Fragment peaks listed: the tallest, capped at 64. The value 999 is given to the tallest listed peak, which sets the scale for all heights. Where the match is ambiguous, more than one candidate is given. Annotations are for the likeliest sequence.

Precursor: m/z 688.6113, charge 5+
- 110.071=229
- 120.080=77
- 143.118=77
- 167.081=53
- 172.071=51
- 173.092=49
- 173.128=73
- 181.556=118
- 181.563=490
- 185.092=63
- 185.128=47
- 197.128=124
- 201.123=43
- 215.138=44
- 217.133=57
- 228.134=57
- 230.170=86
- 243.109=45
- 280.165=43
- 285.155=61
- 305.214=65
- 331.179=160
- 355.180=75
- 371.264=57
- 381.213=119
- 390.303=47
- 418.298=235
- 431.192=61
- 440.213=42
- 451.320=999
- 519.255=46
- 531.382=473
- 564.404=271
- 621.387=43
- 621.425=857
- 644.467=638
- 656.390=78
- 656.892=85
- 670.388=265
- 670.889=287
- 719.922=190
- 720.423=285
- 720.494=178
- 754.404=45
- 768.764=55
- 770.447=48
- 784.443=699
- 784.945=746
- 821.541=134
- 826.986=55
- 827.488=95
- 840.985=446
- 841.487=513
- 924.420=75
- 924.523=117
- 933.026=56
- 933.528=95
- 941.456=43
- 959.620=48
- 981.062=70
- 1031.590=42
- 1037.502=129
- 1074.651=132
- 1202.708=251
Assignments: y1 (451.320); y2 (564.404); y3 (621.425); y4 (720.494); y5 (821.541); b1 (418.298); b2 (531.382); b3 (644.467); b6 (959.620); b7 (1074.651); b8 (1202.708); b9^2+ (670.388); b10^2+ (719.922); b11^2+ (784.443); b12^2+ (840.985); b14^2+ (933.026); b15-17^2+ (981.062); a1 (390.303); PS-18 internal (167.081); GN internal (172.071); TA internal (173.092); SL-28 internal (173.128); PS internal (185.092); IA internal (185.128); LT-18 internal (197.128); SL internal (201.123); LT internal (215.138); NI internal (228.134); AGN internal (243.109); GNI internal (285.155); PFAD internal (431.192); H immonium (110.071); F immonium (120.080); cleaved tag (305.214); b9^2+ iso1 (670.889); b10^2+ iso1 (720.423); b11^2+ iso1 (784.945); b12^2+ iso1 (841.487); b14^2+ iso1 (933.528)
Sequence: (+304.21)-LLLPFADQHVEIPSLTAGNIALTVGLK(+304.21) - secure
Mods: a TMTpro tag on the N-terminus and a TMTpro tag on K27
Calculated monoisotopic mass: 3438.0147 Da
Precursor mass error: +1.6 ppm
Share of listed intensity explained: 80%
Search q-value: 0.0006
Taxon: Homo sapiens

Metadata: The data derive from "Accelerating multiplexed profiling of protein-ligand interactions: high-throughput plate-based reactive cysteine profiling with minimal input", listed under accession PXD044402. Biological source: Homo sapiens. Recorded for this sample: strain: HEK293T; material: cell lysate; extract: DBIA-labelled cysteine peptides, streptavidin enrichment. Digestion of the proteins employed trypsin. Acquisition: HCD on Orbitrap Eclipse.